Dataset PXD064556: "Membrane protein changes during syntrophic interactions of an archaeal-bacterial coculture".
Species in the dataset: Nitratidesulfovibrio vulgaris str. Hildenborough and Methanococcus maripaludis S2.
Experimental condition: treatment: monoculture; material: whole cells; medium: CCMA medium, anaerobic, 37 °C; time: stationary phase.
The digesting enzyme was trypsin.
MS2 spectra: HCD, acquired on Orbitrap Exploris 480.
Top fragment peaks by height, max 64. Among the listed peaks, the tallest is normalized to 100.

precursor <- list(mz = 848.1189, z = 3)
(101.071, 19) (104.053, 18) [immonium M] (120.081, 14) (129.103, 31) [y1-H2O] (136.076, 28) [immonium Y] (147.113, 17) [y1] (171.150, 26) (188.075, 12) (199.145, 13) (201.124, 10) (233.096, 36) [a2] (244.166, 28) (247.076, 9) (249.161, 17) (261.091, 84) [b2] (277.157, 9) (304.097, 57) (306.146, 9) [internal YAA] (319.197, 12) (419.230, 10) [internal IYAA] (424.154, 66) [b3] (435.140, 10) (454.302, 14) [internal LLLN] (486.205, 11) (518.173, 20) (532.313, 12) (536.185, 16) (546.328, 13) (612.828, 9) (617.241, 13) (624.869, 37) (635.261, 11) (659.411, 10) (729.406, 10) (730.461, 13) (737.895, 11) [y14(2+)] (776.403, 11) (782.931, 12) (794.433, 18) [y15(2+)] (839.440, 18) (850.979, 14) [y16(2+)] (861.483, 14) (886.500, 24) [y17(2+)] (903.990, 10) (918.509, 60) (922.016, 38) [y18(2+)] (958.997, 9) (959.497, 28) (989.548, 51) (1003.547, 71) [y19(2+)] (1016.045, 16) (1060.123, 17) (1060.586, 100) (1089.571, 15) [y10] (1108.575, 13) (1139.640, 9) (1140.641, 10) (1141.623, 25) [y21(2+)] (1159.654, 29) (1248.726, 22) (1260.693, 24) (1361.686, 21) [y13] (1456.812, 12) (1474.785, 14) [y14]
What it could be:
#1 MEYIYAALLLNSAGKEITEDAVK - 0.90
Elemental formula: C114H184N26O37S | Calculated monoisotopic mass: 2541.3036 Da | Precursor error: +12.3 ppm | Matched intensity: 39% | Bond coverage: 11 of 22 | Residues whose order the peaks leave open: M1-E2, N11-A13, G14-V22
Likely interfering peptide: DMGMTVAAGMAIQVTAK/2 at m/z 847.92, with b2 247.076, b3 304.097, y3 319.197, b4 435.140, b5 536.185, y5 546.328, y6 659.411, y8 861.483, y9 918.509, y10 989.548, y11 1060.586, y12 1159.654